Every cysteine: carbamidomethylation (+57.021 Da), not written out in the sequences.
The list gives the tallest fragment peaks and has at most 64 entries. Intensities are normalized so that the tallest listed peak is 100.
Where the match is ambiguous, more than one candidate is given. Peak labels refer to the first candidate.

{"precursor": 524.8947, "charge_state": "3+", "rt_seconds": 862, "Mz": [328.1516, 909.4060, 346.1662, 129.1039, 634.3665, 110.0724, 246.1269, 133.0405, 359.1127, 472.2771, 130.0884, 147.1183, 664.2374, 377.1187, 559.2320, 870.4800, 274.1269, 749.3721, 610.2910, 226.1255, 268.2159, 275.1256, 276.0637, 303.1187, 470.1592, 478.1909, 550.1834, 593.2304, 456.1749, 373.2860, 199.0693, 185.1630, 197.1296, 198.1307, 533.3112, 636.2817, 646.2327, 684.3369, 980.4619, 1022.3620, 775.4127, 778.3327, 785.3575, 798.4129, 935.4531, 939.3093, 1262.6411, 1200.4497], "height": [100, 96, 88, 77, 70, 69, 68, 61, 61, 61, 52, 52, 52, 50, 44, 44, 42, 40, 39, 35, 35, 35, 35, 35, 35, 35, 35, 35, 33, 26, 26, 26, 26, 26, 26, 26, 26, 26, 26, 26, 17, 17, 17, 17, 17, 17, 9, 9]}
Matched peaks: {"110.07": "immonium H", "129.10": "y1-18", "130.09": "y1-17", "328.15": "b3-18", "346.17": "b3", "373.29": "y3", "470.16": "b8(2+)", "533.31": "y4", "593.23": "b5", "634.37": "y5", "749.37": "y6", "909.41": "y7", "939.31": "b8", "980.46": "y8", "1022.36": "b9-18"}
ID: AHHCSACDTCILK 0.99
Molecular formula: C62H101N21O21S3
Error: -1.3 ppm
Bond coverage: 7 of 12
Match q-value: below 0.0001
Protein: Palmitoyltransferase (ZDHHC20, A0A5F9D0G7)
Taxon: Oryctolagus cuniculus
Neutral mass: 1571.662 Da

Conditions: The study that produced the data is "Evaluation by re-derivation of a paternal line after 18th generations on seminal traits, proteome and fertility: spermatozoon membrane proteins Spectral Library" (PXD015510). Organism(s): Oryctolagus cuniculus cuniculus. Recorded for this sample: strain: paternal line R; material: spermatozoa. The proteins were cleaved with trypsin. MS used: TripleTOF 5600.